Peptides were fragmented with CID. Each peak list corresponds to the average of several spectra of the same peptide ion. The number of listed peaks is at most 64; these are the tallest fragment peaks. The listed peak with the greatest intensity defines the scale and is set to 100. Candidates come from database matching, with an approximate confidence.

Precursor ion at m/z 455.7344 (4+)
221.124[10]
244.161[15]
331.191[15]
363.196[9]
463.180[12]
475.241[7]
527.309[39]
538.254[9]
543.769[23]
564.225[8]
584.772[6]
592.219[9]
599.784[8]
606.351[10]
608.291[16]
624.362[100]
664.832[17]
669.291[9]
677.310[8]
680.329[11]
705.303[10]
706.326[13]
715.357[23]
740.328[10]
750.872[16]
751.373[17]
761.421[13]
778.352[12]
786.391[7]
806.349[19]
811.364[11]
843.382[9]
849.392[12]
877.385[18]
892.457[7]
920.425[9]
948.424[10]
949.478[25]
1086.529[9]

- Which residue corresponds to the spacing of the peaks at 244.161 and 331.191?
  Delta = 87.030; match: serine (S) (residue mass 87.032).

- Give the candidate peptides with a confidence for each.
  FTAATLEHGMHPPVSPK (99%)

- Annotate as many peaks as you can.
  m/z 221.124: a2
m/z 244.161: y2
m/z 331.191: y3
m/z 463.180: internal HGMH
m/z 475.241: y9^2
m/z 527.309: y5
m/z 543.769: y10^2
m/z 599.784: y11-17^2
m/z 606.351: y6-18
m/z 608.291: y11^2
m/z 624.362: y6
m/z 664.832: y12^2
m/z 715.357: y13^2
m/z 750.872: y14^2
m/z 751.373: y14^2+i
m/z 761.421: y7
m/z 786.391: y15^2
m/z 892.457: y8
m/z 949.478: y9
m/z 1086.529: y10

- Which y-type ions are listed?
  y2, y3, y5, y6, y7, y8, y9, y10, y11, y12, y13, y14 and y15.

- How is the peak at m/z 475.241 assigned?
  m/z 475.241 is assigned as y9^2, that is, the last 9 residues (GMHPPVSPK), charge 2+.

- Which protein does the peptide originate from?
  Phosphoenolpyruvate carboxylase 1 (PEP1, P04711), residues 694 to 710.

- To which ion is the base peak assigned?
  m/z 624.362, ion y6, the last 6 residues (PPVSPK), charge 1+.